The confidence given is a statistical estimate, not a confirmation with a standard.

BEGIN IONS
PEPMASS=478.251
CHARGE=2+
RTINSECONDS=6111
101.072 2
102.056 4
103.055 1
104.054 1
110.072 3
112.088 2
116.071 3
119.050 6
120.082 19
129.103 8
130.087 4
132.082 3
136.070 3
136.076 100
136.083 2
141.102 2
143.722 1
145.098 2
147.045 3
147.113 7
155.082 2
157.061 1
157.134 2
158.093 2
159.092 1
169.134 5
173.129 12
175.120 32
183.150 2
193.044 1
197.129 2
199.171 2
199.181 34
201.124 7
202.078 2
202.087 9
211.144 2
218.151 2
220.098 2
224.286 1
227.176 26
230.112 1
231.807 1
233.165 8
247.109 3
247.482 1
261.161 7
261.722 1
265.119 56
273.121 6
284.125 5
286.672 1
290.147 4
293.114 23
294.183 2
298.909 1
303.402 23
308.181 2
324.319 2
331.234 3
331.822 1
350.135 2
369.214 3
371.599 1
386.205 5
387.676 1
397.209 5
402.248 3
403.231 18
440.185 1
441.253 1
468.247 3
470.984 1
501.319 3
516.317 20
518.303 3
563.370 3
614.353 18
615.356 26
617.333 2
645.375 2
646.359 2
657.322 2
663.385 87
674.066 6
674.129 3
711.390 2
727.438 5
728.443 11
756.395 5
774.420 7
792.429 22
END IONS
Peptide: YEFILDR (prob. 0.99)
Calculated mass: 954.4811 Da
Backbone bonds with an ion: 6 of 6
Species: Drosophila melanogaster
Neutral mass: 954.487 Da
Marked peaks: 102.06 -> imm. E, 112.09 -> imm. R-NH3, 120.08 -> imm. F, 136.08 -> imm. Y, 158.09 -> y1-NH3, 175.12 -> y1, 199.18 -> internal IL-CO, 227.18 -> internal IL, 233.17 -> internal FI-CO, 261.16 -> internal FI, 265.12 -> a2, 273.12 -> y2-NH3, 290.15 -> y2, 293.11 -> b2, 386.21 -> y3-NH3, 403.23 -> y3, 440.19 -> b3, 516.32 -> y4, 645.38 -> y5-H2O, 646.36 -> y5-NH3, 663.39 -> y5, 774.42 -> y6-H2O, 792.43 -> y6

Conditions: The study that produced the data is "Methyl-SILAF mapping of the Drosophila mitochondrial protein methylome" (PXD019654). Sample origin: Drosophila melanogaster. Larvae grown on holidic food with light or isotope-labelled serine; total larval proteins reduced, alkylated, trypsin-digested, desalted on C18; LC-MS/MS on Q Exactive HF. The proteins had been digested by trypsin. Fragmentation used: HCD.